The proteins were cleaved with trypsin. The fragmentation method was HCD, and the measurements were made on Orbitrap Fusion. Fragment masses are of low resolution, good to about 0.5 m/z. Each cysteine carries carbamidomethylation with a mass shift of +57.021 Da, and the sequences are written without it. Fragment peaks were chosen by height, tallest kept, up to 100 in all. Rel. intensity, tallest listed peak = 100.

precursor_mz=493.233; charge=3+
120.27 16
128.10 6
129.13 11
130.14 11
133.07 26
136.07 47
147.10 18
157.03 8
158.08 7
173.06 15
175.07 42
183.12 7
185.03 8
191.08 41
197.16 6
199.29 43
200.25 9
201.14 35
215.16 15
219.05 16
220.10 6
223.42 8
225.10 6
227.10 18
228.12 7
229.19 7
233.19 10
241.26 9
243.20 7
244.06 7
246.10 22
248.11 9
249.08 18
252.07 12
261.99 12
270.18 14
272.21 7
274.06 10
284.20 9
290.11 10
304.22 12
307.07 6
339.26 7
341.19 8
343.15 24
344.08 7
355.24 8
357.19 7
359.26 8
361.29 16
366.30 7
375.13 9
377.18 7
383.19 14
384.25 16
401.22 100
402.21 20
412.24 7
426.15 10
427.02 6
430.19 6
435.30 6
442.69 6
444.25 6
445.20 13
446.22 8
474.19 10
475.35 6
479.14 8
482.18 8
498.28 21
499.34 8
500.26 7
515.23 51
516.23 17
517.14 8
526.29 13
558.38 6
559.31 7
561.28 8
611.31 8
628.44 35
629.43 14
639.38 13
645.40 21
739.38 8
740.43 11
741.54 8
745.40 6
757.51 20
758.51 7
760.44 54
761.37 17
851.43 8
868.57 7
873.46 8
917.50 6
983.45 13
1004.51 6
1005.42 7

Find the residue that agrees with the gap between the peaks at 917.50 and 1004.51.
A residue mass of 87.03, that of serine (S), matches the observed gap of 87.01.

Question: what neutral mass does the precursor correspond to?
Take the m/z, subtract 1.00728, multiply what remains by 3, and you get 1476.677 Da.

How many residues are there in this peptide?
12 residues in total.

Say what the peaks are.
173.06 is a2, 175.07 is y1, 183.12 is b2-H2O, 201.14 is b2, 304.22 is y2, 343.15 is b3-H2O, 361.29 is b6++ or b3, 383.19 is y3-H2O, 384.25 is y3-NH3, 401.22 is y3, 402.21 is y3 iso1, 474.19 is b4, 482.18 is b8++, 498.28 is y4-NH3, 499.34 is y4-NH3 iso1, 515.23 is y4, 516.23 is y4 iso1, 559.31 is y9++, 561.28 is b5, 611.31 is y5-NH3, 628.44 is y5, 629.43 is y5 iso1, 639.38 is y10++, 757.51 is y6, 758.51 is y6 iso1, 917.50 is y7, 1004.51 is y8

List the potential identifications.
VTCLSCELNPER 99%

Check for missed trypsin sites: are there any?
None.